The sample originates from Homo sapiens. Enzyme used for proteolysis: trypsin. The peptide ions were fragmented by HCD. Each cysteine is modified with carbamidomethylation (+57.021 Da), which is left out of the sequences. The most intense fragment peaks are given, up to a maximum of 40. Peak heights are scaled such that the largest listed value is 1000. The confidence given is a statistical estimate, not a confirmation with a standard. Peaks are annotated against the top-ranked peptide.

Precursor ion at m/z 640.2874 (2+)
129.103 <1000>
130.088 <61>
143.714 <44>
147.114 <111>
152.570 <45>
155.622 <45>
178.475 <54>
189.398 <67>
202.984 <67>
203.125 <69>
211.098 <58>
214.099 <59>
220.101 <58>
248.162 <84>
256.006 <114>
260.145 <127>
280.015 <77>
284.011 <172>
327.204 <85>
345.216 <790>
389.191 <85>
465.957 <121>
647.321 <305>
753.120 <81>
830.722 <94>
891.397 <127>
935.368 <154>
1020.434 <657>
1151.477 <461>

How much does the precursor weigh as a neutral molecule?
1278.560 Da [(m/z − 1.00728) × 2].

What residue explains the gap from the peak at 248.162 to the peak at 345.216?
gap=97.054; residue=proline (P); residue mass=97.053

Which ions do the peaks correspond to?
- y1, 147.11
- y2, 248.16
- y3, 345.22
- y6, 647.32
- y8, 891.40
- y9, 1020.43
- y10, 1151.48
- b2, 260.15
- b3, 389.19
- b8, 935.37
- y1-H2O, 129.10
- y1-NH3, 130.09
- y3-H2O, 327.20

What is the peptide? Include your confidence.
KMEEN(+0.98)GNMPTK [secure]

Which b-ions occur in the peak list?
b2, b3 and b8.

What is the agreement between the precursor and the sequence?
The expected m/z is 640.2865, making the error +1.4 ppm.

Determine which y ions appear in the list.
y1, y2, y3, y6, y8, y9 and y10.

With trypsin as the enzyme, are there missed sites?
The enzyme failed to cut after K1, giving a count of 1.